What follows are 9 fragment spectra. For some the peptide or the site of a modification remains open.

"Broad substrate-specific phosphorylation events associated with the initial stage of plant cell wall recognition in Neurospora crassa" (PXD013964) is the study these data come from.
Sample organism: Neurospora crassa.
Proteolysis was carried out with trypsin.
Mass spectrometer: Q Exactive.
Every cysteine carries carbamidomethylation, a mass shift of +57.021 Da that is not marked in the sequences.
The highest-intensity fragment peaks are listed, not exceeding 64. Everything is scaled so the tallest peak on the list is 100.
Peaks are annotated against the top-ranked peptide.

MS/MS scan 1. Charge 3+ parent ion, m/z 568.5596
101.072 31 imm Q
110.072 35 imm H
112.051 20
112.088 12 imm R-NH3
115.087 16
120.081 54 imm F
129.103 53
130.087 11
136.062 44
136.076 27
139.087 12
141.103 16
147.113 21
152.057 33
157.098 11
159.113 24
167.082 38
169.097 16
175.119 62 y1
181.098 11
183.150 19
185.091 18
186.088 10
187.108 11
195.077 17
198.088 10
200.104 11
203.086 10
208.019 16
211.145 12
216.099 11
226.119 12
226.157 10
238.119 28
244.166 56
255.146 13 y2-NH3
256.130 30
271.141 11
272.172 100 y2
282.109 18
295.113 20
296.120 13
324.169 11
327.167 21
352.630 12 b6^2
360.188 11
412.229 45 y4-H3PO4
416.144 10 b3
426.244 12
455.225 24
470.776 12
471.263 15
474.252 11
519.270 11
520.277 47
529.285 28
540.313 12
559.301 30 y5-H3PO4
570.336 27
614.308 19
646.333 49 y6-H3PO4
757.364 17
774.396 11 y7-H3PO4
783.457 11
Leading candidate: MM[Oxidation]HSNSQQSFAS[Phospho]PR (confidence 0.55); else M[Oxidation]MHSNSQQSFAS[Phospho]PR (confidence 0.45)
From protein: LsmAD domain-containing protein (NCU05400, Q1K8R9); Protein positions: 866-879

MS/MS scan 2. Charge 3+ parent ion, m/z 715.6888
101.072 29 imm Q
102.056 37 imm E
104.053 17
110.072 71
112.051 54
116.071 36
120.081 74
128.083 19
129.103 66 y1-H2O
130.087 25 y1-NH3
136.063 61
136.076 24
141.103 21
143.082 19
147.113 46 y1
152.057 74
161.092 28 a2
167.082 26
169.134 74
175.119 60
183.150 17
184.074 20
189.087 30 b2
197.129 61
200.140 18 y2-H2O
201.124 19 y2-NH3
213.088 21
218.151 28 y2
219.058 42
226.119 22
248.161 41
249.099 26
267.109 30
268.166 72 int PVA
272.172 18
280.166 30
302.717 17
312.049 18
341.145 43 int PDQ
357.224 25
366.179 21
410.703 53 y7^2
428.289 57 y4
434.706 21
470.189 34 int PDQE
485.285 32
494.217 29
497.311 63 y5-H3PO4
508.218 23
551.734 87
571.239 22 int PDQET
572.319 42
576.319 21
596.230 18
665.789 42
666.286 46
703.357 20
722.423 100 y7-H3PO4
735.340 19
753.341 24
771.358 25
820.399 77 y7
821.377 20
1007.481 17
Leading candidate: STPDQETSLPVAVPQS[Phospho]PIAK (confidence 0.90)
PTMs: phosphorylation on S16; Share of listed intensity explained: 36%; From protein: Involucrin repeat protein (NCU02793, V5IRA6); Protein positions: 3419-3438

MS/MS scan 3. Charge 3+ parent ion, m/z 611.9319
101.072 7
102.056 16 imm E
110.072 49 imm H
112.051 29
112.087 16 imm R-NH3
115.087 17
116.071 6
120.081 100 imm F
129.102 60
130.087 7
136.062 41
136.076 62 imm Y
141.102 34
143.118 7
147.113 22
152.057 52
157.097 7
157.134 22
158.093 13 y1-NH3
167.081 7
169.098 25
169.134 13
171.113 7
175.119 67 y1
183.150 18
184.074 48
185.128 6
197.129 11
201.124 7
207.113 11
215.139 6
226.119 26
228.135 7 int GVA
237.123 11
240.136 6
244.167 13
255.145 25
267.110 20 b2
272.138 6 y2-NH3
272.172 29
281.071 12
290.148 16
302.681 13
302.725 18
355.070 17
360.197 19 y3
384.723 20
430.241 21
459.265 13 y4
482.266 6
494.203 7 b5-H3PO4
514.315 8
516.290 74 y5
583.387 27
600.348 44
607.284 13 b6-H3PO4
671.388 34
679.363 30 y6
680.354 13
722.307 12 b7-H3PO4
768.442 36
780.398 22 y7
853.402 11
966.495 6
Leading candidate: HETGS[Phospho]IDSFTYGVANR (confidence 0.50); else HET[Phospho]GSIDSFTYGVANR (confidence 0.25); else HETGSIDS[Phospho]FTYGVANR (confidence 0.25)
From protein: Glutamine synthetase (gln-1, Q86ZF9); Protein positions: 301-316

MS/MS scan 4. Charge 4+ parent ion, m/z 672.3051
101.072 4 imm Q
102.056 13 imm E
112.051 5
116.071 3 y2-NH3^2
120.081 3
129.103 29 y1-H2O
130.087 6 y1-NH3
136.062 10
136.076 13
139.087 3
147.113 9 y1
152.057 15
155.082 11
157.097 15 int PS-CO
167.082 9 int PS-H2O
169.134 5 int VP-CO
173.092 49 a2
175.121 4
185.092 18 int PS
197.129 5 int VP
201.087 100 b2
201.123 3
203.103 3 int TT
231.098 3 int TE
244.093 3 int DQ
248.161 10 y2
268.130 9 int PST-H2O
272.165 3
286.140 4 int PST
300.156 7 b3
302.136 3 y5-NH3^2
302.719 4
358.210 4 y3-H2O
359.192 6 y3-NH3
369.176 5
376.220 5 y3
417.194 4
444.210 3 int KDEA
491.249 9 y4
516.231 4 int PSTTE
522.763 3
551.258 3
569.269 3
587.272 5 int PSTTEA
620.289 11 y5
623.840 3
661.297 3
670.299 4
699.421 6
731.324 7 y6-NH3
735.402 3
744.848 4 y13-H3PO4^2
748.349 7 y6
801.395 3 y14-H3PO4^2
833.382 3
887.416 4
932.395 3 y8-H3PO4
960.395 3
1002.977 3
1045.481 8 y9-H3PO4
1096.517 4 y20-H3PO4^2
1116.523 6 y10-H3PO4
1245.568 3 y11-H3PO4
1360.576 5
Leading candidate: AEVPSTTEATLKDEALS[Phospho]DQEDQTK (confidence 0.99)
PTMs: phosphorylation on S17; Share of listed intensity explained: 75%; From protein: AMP-activated protein kinase glycogen-binding domain-containing protein (NCU06247, Q7SBR0); Protein positions: 218-241

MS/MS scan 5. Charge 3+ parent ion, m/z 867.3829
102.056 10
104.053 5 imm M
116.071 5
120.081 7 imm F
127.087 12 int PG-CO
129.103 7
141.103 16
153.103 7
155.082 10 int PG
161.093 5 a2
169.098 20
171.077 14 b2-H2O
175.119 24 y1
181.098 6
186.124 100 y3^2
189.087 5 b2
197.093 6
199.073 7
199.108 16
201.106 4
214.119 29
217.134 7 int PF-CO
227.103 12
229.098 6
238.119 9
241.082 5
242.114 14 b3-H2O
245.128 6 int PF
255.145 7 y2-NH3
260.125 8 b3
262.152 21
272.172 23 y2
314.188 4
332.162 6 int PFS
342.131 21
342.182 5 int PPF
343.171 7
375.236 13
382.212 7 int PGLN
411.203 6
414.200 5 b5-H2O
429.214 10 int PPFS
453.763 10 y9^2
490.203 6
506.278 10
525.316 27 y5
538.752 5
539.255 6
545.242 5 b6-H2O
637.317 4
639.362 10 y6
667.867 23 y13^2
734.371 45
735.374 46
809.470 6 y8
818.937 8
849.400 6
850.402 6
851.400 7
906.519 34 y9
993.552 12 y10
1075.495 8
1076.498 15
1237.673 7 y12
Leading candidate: TSAATMSS[Phospho]NPGT[Phospho]PPFSPGLNPGVPR (confidence 0.30); else TSAAT[Phospho]MSSNPGT[Phospho]PPFSPGLNPGVPR (confidence 0.15); else TSAATMS[Phospho]SNPGT[Phospho]PPFSPGLNPGVPR (confidence 0.15); else TSAAT[Phospho]MSS[Phospho]NPGTPPFSPGLNPGVPR (confidence 0.10); else another sequence or form (confidence 0.30)

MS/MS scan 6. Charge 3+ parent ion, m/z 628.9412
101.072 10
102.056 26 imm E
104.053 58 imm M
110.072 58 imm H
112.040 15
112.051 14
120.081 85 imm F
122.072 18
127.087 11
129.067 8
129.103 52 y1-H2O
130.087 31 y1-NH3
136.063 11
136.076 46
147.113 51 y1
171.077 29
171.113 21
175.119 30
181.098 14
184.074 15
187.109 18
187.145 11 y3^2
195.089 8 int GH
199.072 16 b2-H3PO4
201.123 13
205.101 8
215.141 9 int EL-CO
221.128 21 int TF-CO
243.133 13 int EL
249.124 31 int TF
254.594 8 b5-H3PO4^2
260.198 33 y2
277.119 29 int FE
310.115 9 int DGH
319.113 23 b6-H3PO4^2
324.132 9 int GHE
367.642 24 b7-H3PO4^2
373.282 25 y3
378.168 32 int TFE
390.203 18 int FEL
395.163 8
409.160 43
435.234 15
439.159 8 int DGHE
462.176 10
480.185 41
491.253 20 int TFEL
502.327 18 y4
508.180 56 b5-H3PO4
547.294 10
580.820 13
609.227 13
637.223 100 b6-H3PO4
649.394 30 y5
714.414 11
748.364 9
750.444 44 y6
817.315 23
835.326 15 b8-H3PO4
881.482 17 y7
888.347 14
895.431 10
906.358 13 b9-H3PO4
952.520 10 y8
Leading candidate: [Acetyl]-S[Phospho]SDGHEPTAMTFELLK (confidence 0.80); else [Acetyl]-SS[Phospho]DGHEPTAMTFELLK (confidence 0.20)
From protein: Queuine tRNA-ribosyltransferase accessory subunit 2 (NCU04654, Q1K6G1); Protein positions: 2-17

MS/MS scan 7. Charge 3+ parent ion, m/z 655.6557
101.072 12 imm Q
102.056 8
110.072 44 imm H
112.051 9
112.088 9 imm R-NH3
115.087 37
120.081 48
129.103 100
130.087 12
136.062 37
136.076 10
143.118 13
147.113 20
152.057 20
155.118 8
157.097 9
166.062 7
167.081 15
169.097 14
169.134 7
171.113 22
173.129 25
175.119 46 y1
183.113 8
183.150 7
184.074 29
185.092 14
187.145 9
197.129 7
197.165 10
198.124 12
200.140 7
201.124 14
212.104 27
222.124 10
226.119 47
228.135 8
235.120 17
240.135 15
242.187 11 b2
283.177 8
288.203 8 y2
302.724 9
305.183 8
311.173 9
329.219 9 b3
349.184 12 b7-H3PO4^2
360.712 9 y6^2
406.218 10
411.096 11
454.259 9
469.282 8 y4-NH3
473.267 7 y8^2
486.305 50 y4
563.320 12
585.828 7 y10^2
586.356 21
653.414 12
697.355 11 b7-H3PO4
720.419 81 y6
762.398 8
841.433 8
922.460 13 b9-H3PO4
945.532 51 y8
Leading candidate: KISPSDS[Phospho]PQPQPHPTLR (confidence 0.65); else KISPS[Phospho]DSPQPQPHPTLR (confidence 0.25); else KIS[Phospho]PSDSPQPQPHPTLR (confidence 0.10)
From protein: FKH1 (NCU00019, Q7RY86); Protein positions: 461-477

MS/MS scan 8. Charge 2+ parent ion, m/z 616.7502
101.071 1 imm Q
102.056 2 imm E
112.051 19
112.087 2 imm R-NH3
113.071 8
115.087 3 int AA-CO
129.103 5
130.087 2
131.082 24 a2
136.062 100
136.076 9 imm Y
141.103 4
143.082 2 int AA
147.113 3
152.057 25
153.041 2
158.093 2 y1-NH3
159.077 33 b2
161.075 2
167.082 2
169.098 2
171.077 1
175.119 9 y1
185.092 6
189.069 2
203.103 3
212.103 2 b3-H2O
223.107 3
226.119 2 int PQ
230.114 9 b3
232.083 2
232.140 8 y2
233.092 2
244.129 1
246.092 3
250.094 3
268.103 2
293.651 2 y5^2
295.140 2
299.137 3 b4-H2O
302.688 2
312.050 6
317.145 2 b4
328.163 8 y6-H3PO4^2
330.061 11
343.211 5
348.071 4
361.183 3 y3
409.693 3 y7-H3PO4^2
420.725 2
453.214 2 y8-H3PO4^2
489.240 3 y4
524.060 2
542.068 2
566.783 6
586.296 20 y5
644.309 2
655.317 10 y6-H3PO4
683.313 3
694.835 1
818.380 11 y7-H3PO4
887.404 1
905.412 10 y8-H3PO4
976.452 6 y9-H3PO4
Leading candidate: SAASYS[Phospho]PQEGR (confidence 0.99)
PTMs: phosphorylation on S6; Share of listed intensity explained: 43%; From protein: Uncharacterized protein (NCU01277, Q7S7B5); Protein positions: 23-33

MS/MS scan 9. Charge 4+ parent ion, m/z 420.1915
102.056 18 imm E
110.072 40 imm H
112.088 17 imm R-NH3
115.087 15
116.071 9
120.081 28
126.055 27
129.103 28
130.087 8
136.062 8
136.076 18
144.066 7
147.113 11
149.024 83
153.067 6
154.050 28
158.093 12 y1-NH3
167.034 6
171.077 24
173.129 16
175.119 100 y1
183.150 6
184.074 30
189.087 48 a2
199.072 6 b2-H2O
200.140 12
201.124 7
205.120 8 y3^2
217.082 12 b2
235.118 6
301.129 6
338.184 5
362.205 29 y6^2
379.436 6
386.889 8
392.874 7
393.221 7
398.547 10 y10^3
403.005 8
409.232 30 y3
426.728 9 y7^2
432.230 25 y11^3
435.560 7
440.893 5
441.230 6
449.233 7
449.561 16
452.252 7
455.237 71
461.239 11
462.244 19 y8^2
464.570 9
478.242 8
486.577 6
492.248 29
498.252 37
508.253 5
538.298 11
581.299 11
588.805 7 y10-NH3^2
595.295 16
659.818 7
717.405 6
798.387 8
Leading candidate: SES[Phospho]TNRAEASRPHR (confidence 0.50); else S[Phospho]ESTNRAEASRPHR (confidence 0.25); else SEST[Phospho]NRAEASRPHR (confidence 0.20)
From protein: non-specific serine/threonine protein kinase (stk-31, Q7S6A6); Protein positions: 38-51